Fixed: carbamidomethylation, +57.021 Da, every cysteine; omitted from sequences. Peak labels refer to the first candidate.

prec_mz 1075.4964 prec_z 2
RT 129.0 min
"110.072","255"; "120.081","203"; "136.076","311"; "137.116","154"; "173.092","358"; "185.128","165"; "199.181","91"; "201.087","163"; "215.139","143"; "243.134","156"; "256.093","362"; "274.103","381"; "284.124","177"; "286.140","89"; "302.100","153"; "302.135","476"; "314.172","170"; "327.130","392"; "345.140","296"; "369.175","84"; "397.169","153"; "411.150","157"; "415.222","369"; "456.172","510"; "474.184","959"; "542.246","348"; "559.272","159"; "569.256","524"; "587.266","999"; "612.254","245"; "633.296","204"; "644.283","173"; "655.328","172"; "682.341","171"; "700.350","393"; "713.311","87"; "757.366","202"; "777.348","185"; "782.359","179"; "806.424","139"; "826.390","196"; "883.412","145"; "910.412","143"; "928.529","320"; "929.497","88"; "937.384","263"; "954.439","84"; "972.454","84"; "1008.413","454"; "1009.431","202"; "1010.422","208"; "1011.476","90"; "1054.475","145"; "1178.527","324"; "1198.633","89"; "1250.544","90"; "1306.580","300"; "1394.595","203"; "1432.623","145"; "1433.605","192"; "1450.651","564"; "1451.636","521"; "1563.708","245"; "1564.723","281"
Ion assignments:
y3 +TYN: 397.169
y5 +HV: 633.296
y7 +GS: 777.348
y8 +C: 937.384
y9 +A: 1008.413
y11 +GI: 1178.527
y13 +GA: 1306.580
y15 +GS: 1450.651
y16 +L: 1563.708
y16++: 782.359
b3 +GDT: 274.103
b4 +A: 345.140
b5 +E: 474.184
b6 +I: 587.266
b7 +L: 700.350
b8 +G: 757.366
b11 +SGA: 972.454
y15-H2O: 1432.623
y15-NH3: 1433.605
b3-H2O: 256.093
b4-H2O: 327.130
b5-H2O: 456.172
b6-H2O: 569.256
b7-H2O: 682.341
b9-H2O: 826.390
b10-H2O: 883.412
b11-H2O: 954.439
b12-H2O: 1011.476
a6: 559.272
internal TA: 173.092
internal IA: 185.128
internal AE: 201.087
internal EI-CO: 215.139
internal EI: 243.134
internal TAE-H2O: 284.124
internal TAE: 302.135
internal AEI: 314.172
H immonium: 110.072
Y immonium: 136.076
y16 isotope: 1564.723
Candidate sequences:
- GDTAEILGSGAGIACGSHVTYN 99%
Mods: only the fixed ones
Theoretical neutral mass: 2148.9746 Da
Precursor error: +1.7 ppm
Backbone bonds with an ion: 13 of 21

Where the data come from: This one is from Homo sapiens. Conditions of this sample: material: formalin-fixed paraffin-embedded tumor tissue; clinical group: diffuse large B-cell lymphoma; mixed: patient tumor and super-SILAC cell line standard; extract: tryptic peptides, strong anion exchange fractionation. The fragments were produced by HCD.